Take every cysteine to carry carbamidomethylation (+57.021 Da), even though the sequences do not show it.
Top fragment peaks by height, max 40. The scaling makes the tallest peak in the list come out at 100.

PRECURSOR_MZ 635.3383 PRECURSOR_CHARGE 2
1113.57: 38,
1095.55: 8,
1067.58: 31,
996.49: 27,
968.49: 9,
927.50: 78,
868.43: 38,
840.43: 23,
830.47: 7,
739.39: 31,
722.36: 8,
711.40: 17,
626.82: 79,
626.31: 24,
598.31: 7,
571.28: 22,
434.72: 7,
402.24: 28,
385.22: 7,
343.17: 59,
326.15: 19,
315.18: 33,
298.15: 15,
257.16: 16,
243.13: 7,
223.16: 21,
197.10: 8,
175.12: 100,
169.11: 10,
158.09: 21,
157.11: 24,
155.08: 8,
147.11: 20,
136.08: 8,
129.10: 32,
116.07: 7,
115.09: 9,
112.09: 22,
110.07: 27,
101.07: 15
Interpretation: RGEPWLEQVR, 99%
Calculated monoisotopic mass: 1268.6626 Da | Explained intensity: 79% | Bond coverage: 8 of 9 | Stretches of unproven order: G2-E3
Marked peaks: 101.07: Q immonium; 112.09: R-NH3 immonium; 157.11: y1-H2O; 158.09: y1-NH3; 175.12: y1; 197.10: b2-NH3; 243.13: internal LE; 257.16: y2-NH3; 315.18: a3; 326.15: b3-NH3; 343.17: b3; 385.22: y3-NH3; 402.24: y3; 434.72: b7++; 598.31: a5; 626.31: b5; 626.82: precursor-NH3++; 711.40: a6; 722.36: b6-NH3; 739.39: b6; 830.47: y6; 840.43: a7; 868.43: b7; 927.50: y7; 968.49: a8; 996.49: b8; 1095.55: b9; 1113.57: y9

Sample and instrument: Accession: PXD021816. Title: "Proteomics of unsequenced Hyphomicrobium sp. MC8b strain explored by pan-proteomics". The sample under study is from Hyphomicrobium sp. MC8b. Sample details: strain: MC8b; material: cells; medium: mineral minimal medium; time: exponential phase; genome: PRJEB40967. The digest was prepared with trypsin. Mass spectrometer: Q Exactive HF.